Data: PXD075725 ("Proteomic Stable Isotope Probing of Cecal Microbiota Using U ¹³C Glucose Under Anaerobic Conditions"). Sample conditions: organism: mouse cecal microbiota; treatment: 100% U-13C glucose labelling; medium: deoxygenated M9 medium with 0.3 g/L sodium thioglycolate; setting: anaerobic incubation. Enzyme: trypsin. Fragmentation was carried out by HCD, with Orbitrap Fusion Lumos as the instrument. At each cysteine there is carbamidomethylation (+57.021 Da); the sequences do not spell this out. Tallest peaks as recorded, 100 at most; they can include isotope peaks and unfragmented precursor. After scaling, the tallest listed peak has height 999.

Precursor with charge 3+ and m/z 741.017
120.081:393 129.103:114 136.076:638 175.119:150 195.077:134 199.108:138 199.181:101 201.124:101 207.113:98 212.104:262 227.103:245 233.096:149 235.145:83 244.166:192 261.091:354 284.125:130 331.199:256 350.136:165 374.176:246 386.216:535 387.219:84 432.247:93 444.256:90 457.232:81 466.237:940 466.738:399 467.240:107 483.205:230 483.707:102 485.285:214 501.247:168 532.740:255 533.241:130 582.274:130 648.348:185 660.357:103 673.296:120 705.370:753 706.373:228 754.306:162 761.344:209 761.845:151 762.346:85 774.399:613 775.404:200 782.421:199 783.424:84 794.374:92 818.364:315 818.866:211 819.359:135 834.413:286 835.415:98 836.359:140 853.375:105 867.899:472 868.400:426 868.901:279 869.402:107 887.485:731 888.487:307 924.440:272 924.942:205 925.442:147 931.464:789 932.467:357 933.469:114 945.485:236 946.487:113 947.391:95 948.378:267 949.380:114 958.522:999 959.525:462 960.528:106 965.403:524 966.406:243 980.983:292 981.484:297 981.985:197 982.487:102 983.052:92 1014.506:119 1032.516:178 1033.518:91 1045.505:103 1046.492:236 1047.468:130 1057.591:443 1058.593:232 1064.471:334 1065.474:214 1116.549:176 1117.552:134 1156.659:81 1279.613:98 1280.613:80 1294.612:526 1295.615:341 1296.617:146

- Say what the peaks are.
  175.119 is y1 | 761.344 is y12 2+ | 818.364 is y13 2+ | 867.899 is y14 2+ | 924.440 is y15 2+ | 980.983 is y16 2+ | 1045.505 is y17 2+ | 261.091 is b2 | 374.176 is b3 | 233.096 is a2 | 761.845 is y12 2+ isotope | 762.346 is y12 2+ 2nd isotope | 818.866 is y13 2+ isotope | 868.400 is y14 2+ isotope | 868.901 is y14 2+ 2nd isotope | 869.402 is y14 2+ 3rd isotope | 924.942 is y15 2+ isotope | 925.442 is y15 2+ 2nd isotope | 981.484 is y16 2+ isotope | 981.985 is y16 2+ 2nd isotope | 982.487 is y16 2+ 3rd isotope

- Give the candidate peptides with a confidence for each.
  MELIVNPSRSEWDSLCER [secure]

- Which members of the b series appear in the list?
  b2 and b3.

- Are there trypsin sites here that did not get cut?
  Cleavage was missed after R9, for a total of 1.